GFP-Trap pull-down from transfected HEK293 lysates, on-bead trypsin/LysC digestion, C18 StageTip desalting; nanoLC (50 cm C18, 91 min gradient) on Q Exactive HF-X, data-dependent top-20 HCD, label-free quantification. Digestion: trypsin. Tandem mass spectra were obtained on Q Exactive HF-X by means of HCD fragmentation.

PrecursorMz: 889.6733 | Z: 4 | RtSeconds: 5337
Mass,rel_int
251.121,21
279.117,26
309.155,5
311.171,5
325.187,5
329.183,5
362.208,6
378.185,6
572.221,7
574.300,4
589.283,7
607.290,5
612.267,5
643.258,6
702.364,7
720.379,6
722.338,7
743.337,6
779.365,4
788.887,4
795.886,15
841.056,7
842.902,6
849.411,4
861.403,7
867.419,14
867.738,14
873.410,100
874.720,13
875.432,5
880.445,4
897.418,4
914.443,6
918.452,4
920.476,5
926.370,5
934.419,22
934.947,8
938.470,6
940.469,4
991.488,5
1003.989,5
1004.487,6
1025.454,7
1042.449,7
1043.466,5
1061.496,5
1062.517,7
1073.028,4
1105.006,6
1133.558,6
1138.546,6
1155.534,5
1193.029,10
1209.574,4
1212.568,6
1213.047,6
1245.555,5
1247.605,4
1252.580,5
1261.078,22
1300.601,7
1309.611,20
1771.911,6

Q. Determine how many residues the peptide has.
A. Residues: 31.

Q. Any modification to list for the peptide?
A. No, there is none to report.

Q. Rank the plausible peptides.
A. FMVQTIFAPPNTSDMEAVWKEAKPDELMDSK
Conf.: 99%
Also possible: none

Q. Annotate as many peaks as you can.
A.
- a2, 251.12
- b2, 279.12
- int(PPN), 309.16
- int(VQT-H2O), 311.17
- int(VQT), 329.18
- int(TIF), 362.21
- b3, 378.19
- b5-H2O, 589.28
- b5, 607.29
- int(PPNTSD), 612.27
- b6-H2O, 702.36
- b6, 720.38
- y6, 722.34
- y13++, 788.89
- y22+++, 841.06
- y23+++, 873.41
- b8-H2O, 920.48
- y8, 934.42
- b8, 938.47
- y17++, 1003.99
- y17++ 13C, 1004.49
- y18++, 1061.50
- y9, 1062.52
- y19++, 1105.01
- y10, 1133.56
- b20-H2O++, 1138.55
- y20++, 1155.53
- y21++, 1212.57
- y11-NH3, 1245.56
- b22++, 1247.61
- y22-NH3++, 1252.58
- y22++, 1261.08
- y23-H2O++, 1300.60
- y23++, 1309.61

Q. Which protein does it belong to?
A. Vesicle-associated membrane protein-associated protein A (VAPA, Q9P0L0), residues 95 to 125.

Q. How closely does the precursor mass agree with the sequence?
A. The deviation from the calculated m/z of 889.6766 is -3.7 ppm.

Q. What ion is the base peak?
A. Peak m/z 873.410 -> y23+++: the last 23 residues (PPNTSDMEAVWKEAKPDELMDSK), charge 3+.